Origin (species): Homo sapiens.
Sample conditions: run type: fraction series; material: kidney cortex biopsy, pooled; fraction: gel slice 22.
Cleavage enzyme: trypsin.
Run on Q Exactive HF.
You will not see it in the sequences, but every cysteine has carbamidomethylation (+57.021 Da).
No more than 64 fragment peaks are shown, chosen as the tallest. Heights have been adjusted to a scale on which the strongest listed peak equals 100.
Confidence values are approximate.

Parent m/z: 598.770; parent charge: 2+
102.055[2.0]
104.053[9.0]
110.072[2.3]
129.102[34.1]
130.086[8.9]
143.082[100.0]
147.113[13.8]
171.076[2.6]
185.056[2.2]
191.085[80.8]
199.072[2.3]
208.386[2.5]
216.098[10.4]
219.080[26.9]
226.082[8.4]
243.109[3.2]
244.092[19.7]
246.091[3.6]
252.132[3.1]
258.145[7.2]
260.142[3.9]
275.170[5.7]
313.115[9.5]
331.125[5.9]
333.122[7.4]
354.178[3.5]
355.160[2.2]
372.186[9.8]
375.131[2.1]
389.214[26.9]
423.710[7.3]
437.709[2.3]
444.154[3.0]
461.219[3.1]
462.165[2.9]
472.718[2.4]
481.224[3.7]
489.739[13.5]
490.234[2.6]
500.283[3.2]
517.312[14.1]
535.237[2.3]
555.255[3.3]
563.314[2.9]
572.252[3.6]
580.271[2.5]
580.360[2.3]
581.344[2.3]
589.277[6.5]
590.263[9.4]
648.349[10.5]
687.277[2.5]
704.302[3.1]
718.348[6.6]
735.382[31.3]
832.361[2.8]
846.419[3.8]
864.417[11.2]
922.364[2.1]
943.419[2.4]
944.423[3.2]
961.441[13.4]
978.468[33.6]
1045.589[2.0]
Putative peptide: SMNESMKNQK (prob. 90%)
Monoisotopic mass: 1195.5325 Da
Intensity explained: 73%
Cleavages seen: 9 of 9
From protein: Plasminogen receptor (KT) (PLGRKT, Q9HBL7)
Species: Homo sapiens
Fragment matches:
102.055[2.0] [imm E]
104.053[9.0] [imm M]
110.072[2.3] [?]
129.102[34.1] [y1-H2O]
130.086[8.9] [y1-NH3]
143.082[100.0] [?]
147.113[13.8] [y1]
171.076[2.6] [?]
185.056[2.2] [?]
191.085[80.8] [a2]
199.072[2.3] [?]
208.386[2.5] [?]
216.098[10.4] [int. NE-CO]
219.080[26.9] [b2]
226.082[8.4] [int. NE-H2O]
243.109[3.2] [int. NQ]
244.092[19.7] [int. NE]
246.091[3.6] [int. MN]
252.132[3.1] [?]
258.145[7.2] [y2-NH3]
260.142[3.9] [int. MK]
275.170[5.7] [y2]
313.115[9.5] [int. NES-H2O]
331.125[5.9] [int. NES]
333.122[7.4] [b3]
354.178[3.5] [?]
355.160[2.2] [?]
372.186[9.8] [y3-NH3]
375.131[2.1] [int. MNE]
389.214[26.9] [y3]
423.710[7.3] [y7-H2O++]
437.709[2.3] [?]
444.154[3.0] [b4-H2O]
461.219[3.1] [int. SMKN]
462.165[2.9] [b4]
472.718[2.4] [?]
481.224[3.7] [y8-NH3++]
489.739[13.5] [y8++]
490.234[2.6] [?]
500.283[3.2] [y4-NH3]
517.312[14.1] [y4]
535.237[2.3] [?]
555.255[3.3] [y9++]
563.314[2.9] [?]
572.252[3.6] [?]
580.271[2.5] [?]
580.360[2.3] [?]
581.344[2.3] [?]
589.277[6.5] [?]
590.263[9.4] [prec-NH3++]
648.349[10.5] [y5]
687.277[2.5] [?]
704.302[3.1] [?]
718.348[6.6] [?]
735.382[31.3] [y6]
832.361[2.8] [?]
846.419[3.8] [y7-H2O]
864.417[11.2] [y7]
922.364[2.1] [?]
943.419[2.4] [?]
944.423[3.2] [?]
961.441[13.4] [y8-NH3]
978.468[33.6] [y8]
1045.589[2.0] [?]